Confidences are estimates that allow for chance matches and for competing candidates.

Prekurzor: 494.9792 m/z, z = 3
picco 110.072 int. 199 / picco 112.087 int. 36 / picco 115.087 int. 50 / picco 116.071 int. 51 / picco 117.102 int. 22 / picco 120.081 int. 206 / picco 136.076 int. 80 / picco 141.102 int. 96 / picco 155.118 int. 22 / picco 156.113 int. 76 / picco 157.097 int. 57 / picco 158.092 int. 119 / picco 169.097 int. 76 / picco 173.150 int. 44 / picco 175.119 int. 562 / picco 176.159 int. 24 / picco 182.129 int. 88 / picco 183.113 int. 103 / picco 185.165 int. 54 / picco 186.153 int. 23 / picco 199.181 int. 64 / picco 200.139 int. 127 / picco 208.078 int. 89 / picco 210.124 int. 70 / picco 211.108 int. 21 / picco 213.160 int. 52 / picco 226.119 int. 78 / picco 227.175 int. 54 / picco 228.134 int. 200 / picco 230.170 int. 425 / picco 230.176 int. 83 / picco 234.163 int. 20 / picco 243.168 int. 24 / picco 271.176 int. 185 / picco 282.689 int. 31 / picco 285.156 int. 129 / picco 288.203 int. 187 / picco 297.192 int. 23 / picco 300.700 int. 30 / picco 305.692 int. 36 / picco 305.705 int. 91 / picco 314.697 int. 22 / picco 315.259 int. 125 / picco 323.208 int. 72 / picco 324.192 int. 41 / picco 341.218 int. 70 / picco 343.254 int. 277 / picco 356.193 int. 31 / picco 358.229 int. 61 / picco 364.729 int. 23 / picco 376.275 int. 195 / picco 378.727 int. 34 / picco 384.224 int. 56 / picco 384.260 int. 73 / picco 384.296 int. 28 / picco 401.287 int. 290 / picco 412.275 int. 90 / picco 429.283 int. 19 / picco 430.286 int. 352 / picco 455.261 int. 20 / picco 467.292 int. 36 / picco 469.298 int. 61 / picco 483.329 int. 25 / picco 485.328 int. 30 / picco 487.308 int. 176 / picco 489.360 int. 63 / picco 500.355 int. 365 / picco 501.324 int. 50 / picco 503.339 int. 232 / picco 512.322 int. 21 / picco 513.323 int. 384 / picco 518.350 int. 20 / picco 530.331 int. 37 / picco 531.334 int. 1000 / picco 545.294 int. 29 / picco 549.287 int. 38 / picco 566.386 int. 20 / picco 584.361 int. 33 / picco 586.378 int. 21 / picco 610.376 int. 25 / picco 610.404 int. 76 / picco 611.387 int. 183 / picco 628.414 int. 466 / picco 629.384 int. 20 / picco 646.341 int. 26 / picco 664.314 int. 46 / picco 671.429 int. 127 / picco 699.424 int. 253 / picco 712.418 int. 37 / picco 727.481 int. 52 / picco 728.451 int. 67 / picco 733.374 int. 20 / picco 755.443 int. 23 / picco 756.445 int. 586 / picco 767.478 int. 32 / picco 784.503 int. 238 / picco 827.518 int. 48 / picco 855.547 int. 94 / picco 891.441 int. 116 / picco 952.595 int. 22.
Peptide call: (+229.16)-LSTPAGVQVILR
Estimated probability: 99%
PTMs: a TMT 6/10/11-plex tag on the N-terminus
Chemical formula: C64[13C]4H120N17[15N]O18
Intensity explained: 72%
Backbone bonds with an ion: 11 of 11
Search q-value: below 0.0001
Species: Homo sapiens
Matched peaks:
  175.12 y1
  288.20 y2
  401.29 y3
  500.36 y4
  628.41 y5
  727.48 y6
  784.50 y7
  855.55 y8
  952.60 y9
  343.25 b1
  430.29 b2
  531.33 b3
  699.42 b5
  756.45 b6
  158.09 y1-NH3
  271.18 y2-NH3
  384.26 y3-NH3
  483.33 y4-NH3
  611.39 y5-NH3
  767.48 y7-NH3
  412.28 b2-H2O
  513.32 b3-H2O
  610.38 b4-H2O
  315.26 a1
  503.34 a3
  671.43 a5
  728.45 a6
  141.10 internal PA-CO
  157.10 internal GV
  169.10 internal PA
  185.17 internal VI-CO
  199.18 internal IL-CO
  200.14 internal VQ-CO
  213.16 internal VI
  226.12 internal PAG
  227.18 internal IL
  228.13 internal VQ
  285.16 internal GVQ
  341.22 internal QVI
  356.19 internal AGVQ
  384.22 internal GVQV
  112.09 R-NH3 immonium
  230.17 cleaved tag

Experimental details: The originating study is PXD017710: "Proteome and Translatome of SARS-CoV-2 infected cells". Biological source: Homo sapiens. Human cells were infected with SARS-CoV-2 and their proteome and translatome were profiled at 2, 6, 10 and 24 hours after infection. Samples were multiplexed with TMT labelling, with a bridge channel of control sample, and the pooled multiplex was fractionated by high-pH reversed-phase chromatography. Sample details: run type: fraction series; material: cells; fraction: 7. Proteolysis was carried out with trypsin. Instrument: Q Exactive HF; fragmentation: HCD.